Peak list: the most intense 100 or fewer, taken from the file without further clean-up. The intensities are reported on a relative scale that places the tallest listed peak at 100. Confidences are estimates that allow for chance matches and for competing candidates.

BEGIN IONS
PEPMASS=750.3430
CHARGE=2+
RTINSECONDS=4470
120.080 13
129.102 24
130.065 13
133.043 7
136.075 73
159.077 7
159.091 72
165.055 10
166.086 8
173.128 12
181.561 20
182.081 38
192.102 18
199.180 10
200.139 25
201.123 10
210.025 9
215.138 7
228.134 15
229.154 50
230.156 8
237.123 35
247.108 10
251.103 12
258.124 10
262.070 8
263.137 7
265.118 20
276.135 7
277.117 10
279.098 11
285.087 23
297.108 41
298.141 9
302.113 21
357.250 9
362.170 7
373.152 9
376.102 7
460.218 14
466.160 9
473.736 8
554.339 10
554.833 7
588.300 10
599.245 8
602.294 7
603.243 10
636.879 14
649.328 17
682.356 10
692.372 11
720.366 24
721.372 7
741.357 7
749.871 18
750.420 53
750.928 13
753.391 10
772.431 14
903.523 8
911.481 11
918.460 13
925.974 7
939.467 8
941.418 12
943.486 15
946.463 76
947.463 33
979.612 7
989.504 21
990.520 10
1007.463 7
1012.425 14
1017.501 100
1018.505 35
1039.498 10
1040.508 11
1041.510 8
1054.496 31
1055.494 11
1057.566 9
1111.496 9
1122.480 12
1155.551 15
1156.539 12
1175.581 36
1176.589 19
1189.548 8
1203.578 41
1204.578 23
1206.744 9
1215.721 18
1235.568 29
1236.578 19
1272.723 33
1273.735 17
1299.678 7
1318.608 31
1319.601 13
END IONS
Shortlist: {"YTLDRAPEAWDY": "99%"}
PTMs: none; Chemical formula: C69H94N16O22; Theoretical neutral mass: 1498.6729 Da; Precursor mass error: -0.9 ppm; Bond coverage: 9 of 11; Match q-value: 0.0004; Organism: Homo sapiens; Precursor neutral mass: 1498.671 Da; Residues whose order the peaks leave open: Y1-T2, P7-E8
What each peak is:
1017.501 → b9
946.463 → b8
136.075 → Imm-Y
159.091 → Imm-W
297.108 → y2
1203.578 → b10
182.081 → y1
1175.581 → a10
1018.505 → b9+i
237.123 → a2
947.463 → b8+i
1318.608 → b11
1235.568 → y10
720.366 → b6
1204.578 → b10+i
302.113 → internal-WD
989.504 → a9
265.118 → b2
1236.578 → y10+i
1176.589 → a10+i
649.328 → b5
1319.601 → b11+i
1122.480 → y9
279.098 → y2-H2O
692.372 → a6
258.124 → internal-AW
247.108 → b2-H2O
373.152 → internal-AWD
298.141 → internal-APE
599.245 → internal-PEAWD
473.736 → b8^2
721.372 → b6+i
602.294 → b10^2
1007.463 → y8
215.138 → internal-TL

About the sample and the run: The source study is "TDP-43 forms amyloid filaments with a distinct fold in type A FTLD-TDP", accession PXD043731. This one is from Homo sapiens. The digesting enzyme was chymotrypsin. The peptide ions were fragmented by HCD; the mass spectrometer was Orbitrap Eclipse.